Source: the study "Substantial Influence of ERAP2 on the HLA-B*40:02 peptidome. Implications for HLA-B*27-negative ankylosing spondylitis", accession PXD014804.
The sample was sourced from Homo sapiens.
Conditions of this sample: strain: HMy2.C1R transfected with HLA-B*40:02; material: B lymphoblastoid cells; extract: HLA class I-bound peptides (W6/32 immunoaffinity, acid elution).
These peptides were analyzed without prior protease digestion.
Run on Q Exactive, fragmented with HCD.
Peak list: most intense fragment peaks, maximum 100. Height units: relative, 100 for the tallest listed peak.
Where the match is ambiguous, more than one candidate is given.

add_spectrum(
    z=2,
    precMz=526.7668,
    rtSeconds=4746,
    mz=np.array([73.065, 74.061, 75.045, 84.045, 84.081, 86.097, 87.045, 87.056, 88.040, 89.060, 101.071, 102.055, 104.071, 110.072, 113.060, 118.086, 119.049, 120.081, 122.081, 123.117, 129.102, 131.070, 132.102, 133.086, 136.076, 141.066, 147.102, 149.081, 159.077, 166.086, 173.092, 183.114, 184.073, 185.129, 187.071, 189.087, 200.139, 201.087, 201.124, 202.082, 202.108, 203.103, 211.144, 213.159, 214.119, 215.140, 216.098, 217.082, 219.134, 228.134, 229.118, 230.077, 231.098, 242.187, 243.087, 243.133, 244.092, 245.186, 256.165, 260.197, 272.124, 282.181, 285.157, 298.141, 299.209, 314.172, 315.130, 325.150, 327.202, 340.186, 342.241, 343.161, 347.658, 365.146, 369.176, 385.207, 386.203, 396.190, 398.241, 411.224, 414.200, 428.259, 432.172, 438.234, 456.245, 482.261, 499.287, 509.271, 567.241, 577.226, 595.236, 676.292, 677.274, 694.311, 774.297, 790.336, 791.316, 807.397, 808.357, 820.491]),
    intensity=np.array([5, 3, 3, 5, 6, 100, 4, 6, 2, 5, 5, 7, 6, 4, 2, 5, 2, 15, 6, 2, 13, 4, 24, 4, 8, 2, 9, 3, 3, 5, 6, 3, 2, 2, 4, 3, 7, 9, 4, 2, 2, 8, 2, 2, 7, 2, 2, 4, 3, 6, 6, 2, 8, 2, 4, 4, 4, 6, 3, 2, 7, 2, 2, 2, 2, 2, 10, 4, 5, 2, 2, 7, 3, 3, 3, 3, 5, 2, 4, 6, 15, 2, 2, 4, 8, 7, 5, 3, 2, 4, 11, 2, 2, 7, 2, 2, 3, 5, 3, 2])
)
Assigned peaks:
132.102	y1
245.186	y2
231.098	b2
432.172	b4
595.236	b5
694.311	b6
577.226	b5-H2O
676.292	b6-H2O
677.274	b6-NH3
790.336	b7-H2O
791.316	b7-NH3
74.061	a1
203.103	a2
567.241	a5
327.202	internal VNI
365.146	internal SNY
84.045	E-H2O immonium
86.097	L/I immonium
87.056	N immonium
102.055	E immonium
136.076	Y immonium
Peptide candidates:
#1 TESNYVNIL (prob. 99%)
Theoretical neutral mass: 1051.5186 Da | Bonds covered: 6 of 8 | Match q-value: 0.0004 | Protein match: Protein ECT2 (ECT2, Q9H8V3) | Protein positions: 463-471 | Neutral mass: 1051.519 Da